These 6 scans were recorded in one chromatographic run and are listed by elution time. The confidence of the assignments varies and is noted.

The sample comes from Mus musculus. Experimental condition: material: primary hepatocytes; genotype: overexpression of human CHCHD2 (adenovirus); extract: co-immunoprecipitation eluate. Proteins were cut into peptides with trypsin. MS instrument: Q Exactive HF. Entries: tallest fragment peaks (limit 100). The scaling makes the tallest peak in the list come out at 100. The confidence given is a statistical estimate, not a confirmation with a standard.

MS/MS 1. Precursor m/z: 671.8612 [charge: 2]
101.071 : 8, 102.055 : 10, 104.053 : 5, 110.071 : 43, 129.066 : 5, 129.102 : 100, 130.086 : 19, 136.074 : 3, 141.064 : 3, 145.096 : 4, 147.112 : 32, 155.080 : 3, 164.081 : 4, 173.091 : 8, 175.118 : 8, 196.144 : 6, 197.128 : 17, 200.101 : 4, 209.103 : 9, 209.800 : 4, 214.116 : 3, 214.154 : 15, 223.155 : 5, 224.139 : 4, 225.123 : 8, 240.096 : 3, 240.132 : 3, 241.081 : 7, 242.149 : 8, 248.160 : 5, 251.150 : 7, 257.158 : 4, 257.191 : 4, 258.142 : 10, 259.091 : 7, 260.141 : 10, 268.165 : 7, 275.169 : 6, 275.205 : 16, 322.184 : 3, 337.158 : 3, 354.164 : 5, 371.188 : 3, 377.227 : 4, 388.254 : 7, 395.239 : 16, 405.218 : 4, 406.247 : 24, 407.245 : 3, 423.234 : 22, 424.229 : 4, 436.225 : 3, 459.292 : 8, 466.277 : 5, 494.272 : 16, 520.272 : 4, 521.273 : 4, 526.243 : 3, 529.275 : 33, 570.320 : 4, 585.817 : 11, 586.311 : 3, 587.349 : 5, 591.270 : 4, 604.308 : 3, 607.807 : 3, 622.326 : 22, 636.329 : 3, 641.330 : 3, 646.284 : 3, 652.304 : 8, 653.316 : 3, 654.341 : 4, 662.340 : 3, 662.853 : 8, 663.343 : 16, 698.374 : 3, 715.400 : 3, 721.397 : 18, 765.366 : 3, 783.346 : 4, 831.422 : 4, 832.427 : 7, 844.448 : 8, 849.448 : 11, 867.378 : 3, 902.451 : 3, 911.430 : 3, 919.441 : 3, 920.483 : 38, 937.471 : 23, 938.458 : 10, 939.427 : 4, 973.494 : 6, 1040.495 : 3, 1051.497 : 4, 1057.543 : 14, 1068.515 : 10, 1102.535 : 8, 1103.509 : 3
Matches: {"ATLHAQVTDMKK": "very strong, 99%"}
PTMs: none; Share of listed intensity explained: 66%; Organism: Mus musculus
Annotation: imm Q at 101.071 | imm M at 104.053 | imm H at 110.071 | y(1)-H2O at 129.102 | y(1)-NH3 at 130.086 | a(2) at 145.096 | y(1) at 147.112 | b(2)-H2O at 155.080 | b(2) at 173.091 | int(AQ) at 200.101 | int(HA) at 209.103 | int(LH-CO) at 223.155 | int(LH) at 251.150 | int(MK) at 260.141 | b(3)-H2O at 268.165 | y(2) at 275.205 | int(LHA) at 322.184 | int(HAQ) at 337.158 | a(4) at 395.239 | y(3) at 406.247 | b(4) at 423.234 | a(5) at 466.277 | b(5) at 494.272 | y(9)-H2O^2 at 520.272 | y(4) at 521.273 | b(10)-NH3^2 at 526.243 | y(9)^2 at 529.275 | y(10)^2 at 585.817 | y(5)-H2O at 604.308 | b(6) at 622.326 | precursor-H2O^2 at 662.853 | precursor-NH3^2 at 663.343 | b(7) at 721.397 | y(7)-NH3 at 832.427 | y(7) at 849.448 | y(8) at 920.483 | b(9) at 937.471 | y(9) at 1057.543 | b(10) at 1068.515

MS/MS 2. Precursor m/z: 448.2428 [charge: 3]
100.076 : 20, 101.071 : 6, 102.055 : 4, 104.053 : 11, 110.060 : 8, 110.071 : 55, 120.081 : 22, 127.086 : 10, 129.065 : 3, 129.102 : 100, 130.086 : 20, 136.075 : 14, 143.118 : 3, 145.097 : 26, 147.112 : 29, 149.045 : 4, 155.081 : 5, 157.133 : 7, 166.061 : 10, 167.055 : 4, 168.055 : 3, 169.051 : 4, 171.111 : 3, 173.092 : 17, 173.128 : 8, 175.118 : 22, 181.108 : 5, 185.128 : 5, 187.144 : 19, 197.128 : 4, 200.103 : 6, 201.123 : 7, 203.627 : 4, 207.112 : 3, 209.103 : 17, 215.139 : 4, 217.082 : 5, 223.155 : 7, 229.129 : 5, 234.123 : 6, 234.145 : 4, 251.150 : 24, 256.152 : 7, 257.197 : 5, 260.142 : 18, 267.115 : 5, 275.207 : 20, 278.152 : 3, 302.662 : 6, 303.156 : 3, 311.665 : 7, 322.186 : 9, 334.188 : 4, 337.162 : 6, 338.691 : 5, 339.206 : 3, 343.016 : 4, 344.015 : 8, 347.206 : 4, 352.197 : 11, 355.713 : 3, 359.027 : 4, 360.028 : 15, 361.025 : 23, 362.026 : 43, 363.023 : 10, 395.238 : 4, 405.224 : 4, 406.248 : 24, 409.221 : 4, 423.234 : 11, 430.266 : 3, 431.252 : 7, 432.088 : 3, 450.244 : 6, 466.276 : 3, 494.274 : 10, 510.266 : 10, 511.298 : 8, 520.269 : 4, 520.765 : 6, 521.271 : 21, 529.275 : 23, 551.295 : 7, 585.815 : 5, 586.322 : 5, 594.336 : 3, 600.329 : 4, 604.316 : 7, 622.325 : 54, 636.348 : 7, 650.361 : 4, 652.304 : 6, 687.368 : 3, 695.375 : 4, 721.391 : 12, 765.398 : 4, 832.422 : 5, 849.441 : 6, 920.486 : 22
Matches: {"ATLHAQVTDMKK": "very strong, 99%"}
PTMs: none; Share of listed intensity explained: 65%; Organism: Mus musculus
Annotation: imm Q at 101.071 | imm M at 104.053 | imm H at 110.071 | y(1)-H2O at 129.102 | y(1)-NH3 at 130.086 | a(2) at 145.097 | y(1) at 147.112 | b(2)-H2O at 155.081 | b(2) at 173.092 | int(VT-CO) at 173.128 | int(HA-CO) at 181.108 | int(TL-CO) at 187.144 | int(TL-H2O) at 197.128 | int(AQ) at 200.103 | int(VT) at 201.123 | y(3)^2 at 203.627 | int(HA) at 209.103 | int(TL) at 215.139 | int(TD) at 217.082 | int(LH-CO) at 223.155 | int(LH) at 251.150 | y(2)-H2O at 257.197 | int(MK) at 260.142 | y(2) at 275.207 | b(6)-H2O^2 at 302.662 | b(6)-NH3^2 at 303.156 | b(6)^2 at 311.665 | int(LHA) at 322.186 | int(HAQ) at 337.162 | b(7)-H2O^2 at 352.197 | a(4) at 395.238 | b(4)-H2O at 405.224 | y(3) at 406.248 | b(4) at 423.234 | int(LHAQ) at 450.244 | a(5) at 466.276 | b(5) at 494.274 | y(9)-H2O^2 at 520.269 | y(9)-NH3^2 at 520.765 | y(4) at 521.271 | y(9)^2 at 529.275 | y(10)^2 at 585.815 | y(10)^2 13C at 586.322 | a(6) at 594.336 | b(6)-H2O at 604.316 | b(6) at 622.325 | y(11)^2 at 636.348 | b(7) at 721.391 | y(7)-NH3 at 832.422 | y(7) at 849.441 | y(8) at 920.486

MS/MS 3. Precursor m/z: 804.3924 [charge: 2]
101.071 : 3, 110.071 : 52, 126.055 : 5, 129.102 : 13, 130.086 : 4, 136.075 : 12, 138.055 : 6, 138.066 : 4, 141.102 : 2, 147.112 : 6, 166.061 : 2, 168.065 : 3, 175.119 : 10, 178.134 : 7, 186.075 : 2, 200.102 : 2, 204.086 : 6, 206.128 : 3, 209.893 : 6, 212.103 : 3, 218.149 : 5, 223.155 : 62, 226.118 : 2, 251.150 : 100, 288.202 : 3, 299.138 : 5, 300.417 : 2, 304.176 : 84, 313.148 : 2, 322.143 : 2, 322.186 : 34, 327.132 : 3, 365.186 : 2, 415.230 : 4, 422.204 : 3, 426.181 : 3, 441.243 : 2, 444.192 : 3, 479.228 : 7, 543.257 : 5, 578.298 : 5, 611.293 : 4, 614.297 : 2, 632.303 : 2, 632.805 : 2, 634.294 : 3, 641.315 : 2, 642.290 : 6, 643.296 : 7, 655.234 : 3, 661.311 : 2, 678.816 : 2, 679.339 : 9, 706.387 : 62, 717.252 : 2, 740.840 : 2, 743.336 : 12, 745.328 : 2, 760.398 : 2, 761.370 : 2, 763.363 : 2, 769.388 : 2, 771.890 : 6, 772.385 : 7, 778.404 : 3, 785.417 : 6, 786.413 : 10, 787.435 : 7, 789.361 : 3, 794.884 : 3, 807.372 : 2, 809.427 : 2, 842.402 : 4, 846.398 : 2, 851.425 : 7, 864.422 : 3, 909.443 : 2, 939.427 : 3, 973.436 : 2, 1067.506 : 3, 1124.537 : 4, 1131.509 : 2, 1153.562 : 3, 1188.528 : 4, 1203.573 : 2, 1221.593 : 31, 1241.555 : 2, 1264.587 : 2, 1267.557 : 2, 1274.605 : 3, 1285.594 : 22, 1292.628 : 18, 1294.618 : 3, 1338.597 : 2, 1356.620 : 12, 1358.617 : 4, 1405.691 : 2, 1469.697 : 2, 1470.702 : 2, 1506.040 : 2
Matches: {"HLAPGGTMVTYGGM[Oxidation]AK picked at isotope +1": "very strong, 99%"}
PTMs: oxidation on M14; Share of listed intensity explained: 70%; Organism: Mus musculus
Annotation: imm H at 110.071 | y(1)-H2O at 129.102 | y(1)-NH3 at 130.086 | imm Y at 136.075 | y(1) at 147.112 | int(PGG) at 212.103 | y(2) at 218.149 | a(2) at 223.155 | int(APG) at 226.118 | b(2) at 251.150 | b(3)-H2O at 304.176 | int(PGGT) at 313.148 | b(3) at 322.186 | y(3) at 365.186 | y(5)-CH4SO at 415.230 | y(4) at 422.204 | int(PGGTM) at 444.192 | y(5) at 479.228 | int(PGGTMV) at 543.257 | y(13)-CH4SO^2 at 611.293 | y(13)-H2O^2 at 634.294 | y(6) at 642.290 | y(13)^2 at 643.296 | y(14)^2 at 678.816 | y(7)-CH4SO at 679.339 | y(7) at 743.336 | precursor-CH4SO^2 at 771.890 | precursor-CH4SO^2 13C at 772.385 | y(8)-CH4SO at 778.404 | precursor-H2O^2 at 794.884 | y(8) at 842.402 | b(9) at 864.422 | y(9)-CH4SO at 909.443 | y(9) at 973.436 | y(12)-CH4SO at 1124.537 | y(11) at 1131.509 | y(12) at 1188.528 | y(13)-CH4SO at 1221.593 | y(13)-H2O at 1267.557 | y(13) at 1285.594 | y(14)-CH4SO at 1292.628 | y(14)-H2O at 1338.597 | y(14) at 1356.620 | y(15) at 1469.697 | y(15) 13C at 1470.702

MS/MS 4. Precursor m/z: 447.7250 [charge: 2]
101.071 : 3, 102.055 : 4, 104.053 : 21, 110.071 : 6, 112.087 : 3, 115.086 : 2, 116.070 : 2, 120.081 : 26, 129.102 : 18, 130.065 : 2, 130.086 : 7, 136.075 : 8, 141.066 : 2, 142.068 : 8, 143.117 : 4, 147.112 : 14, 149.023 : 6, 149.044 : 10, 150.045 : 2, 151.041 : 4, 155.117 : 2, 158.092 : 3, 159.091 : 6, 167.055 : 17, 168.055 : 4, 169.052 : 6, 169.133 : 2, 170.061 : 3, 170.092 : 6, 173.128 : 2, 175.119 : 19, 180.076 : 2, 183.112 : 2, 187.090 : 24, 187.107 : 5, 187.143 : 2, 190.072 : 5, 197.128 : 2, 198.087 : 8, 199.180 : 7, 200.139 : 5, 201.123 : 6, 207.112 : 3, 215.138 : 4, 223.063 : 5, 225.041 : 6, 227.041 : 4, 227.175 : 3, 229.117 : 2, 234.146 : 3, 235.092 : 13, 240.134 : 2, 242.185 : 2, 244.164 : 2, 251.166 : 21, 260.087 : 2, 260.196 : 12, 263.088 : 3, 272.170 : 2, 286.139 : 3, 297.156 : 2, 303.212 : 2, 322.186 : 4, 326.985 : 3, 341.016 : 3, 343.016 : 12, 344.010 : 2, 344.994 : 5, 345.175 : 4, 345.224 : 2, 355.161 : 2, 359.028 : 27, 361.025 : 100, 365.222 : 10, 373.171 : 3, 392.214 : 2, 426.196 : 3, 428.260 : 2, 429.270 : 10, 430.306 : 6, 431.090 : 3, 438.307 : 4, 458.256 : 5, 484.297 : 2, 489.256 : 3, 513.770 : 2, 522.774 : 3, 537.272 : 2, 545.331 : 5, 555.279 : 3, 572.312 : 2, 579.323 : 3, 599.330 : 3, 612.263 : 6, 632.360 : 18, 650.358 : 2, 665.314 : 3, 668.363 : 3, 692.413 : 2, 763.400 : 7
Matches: {"MMSN[Deamidated]GILK": "strong, 95%"}
PTMs: deamidation on N4; Share of listed intensity explained: 19%
Annotation: imm M at 104.053 | y(1)-H2O at 129.102 | y(1)-NH3 at 130.086 | y(1) at 147.112 | a(2) at 235.092 | y(2)-H2O at 242.185 | y(2) at 260.196 | b(2) at 263.088 | y(4) at 430.306 | y(5) at 545.331 | y(6) at 632.360 | y(7) at 763.400

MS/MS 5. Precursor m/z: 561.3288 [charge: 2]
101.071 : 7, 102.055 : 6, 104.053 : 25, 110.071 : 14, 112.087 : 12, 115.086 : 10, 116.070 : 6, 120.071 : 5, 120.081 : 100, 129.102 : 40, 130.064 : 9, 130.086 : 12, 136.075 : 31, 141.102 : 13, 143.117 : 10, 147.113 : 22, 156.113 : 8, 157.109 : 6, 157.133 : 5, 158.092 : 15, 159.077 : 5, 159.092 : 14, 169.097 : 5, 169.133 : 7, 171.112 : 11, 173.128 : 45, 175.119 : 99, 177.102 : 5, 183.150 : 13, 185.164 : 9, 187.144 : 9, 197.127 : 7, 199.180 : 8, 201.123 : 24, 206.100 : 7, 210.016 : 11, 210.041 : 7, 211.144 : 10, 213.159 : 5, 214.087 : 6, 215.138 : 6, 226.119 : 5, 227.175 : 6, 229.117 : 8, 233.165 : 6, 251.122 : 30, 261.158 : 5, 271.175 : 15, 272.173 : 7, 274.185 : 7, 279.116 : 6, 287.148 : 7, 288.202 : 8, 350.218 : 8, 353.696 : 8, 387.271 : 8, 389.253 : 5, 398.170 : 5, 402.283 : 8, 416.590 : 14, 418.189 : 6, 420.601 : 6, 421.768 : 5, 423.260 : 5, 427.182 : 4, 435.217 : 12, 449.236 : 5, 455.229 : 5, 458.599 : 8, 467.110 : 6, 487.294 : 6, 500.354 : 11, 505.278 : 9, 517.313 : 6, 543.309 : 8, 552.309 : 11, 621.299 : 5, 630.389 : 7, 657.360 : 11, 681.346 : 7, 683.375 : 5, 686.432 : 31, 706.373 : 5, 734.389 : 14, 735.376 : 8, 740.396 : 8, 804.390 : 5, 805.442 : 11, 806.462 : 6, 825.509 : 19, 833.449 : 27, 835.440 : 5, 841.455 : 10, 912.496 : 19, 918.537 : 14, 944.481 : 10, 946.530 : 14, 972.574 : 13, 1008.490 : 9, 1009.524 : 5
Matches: {"MFRWLVLR picked at isotope +1": "very strong, 99%"}
PTMs: none; Share of listed intensity explained: 43%; Organism: Mus musculus
Annotation: imm M at 104.053 | imm R-NH3 at 112.087 | imm F at 120.081 | y(1)-H2O at 157.109 | y(1)-NH3 at 158.092 | imm W at 159.092 | y(1) at 175.119 | int(LV-CO) at 185.164 | int(LV) at 213.159 | a(2) at 251.122 | y(2)-NH3 at 271.175 | b(2) at 279.116 | y(2) at 288.202 | y(3) at 387.271 | b(3)-NH3 at 418.189 | y(6)^2 at 421.768 | b(3) at 435.217 | y(4) at 500.354 | precursor-NH3^2 at 552.309 | b(4) at 621.299 | y(5) at 686.432 | y(6)-NH3 at 825.509 | b(6) at 833.449 | a(7) at 918.537 | b(7) at 946.530 | y(7)-NH3 at 972.574

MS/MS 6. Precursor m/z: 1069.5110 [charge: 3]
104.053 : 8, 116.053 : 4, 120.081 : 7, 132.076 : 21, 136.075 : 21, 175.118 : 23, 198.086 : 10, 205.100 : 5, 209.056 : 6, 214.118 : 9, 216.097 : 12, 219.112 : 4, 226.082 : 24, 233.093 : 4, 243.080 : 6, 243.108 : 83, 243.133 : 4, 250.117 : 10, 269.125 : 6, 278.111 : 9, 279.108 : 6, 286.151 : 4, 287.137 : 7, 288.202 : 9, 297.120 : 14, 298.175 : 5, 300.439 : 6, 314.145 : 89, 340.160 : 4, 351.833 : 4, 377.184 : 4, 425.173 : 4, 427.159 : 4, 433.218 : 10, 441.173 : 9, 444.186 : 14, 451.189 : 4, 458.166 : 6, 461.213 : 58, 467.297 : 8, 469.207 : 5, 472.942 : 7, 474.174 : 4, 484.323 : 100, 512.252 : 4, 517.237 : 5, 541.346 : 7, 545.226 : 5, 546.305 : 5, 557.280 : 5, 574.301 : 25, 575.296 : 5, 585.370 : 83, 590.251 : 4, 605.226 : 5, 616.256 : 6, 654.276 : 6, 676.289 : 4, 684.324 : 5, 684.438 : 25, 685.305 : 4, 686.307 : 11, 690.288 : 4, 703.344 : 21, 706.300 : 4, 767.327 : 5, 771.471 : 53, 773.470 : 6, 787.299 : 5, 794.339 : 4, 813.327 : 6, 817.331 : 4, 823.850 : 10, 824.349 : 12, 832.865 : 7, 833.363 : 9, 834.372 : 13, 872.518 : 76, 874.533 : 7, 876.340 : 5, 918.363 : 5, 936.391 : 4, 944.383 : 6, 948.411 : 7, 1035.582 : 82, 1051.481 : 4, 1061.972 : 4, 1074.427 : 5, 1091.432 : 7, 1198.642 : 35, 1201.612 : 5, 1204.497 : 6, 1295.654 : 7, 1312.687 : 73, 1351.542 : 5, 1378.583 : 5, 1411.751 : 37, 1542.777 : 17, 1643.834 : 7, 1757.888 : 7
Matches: unknown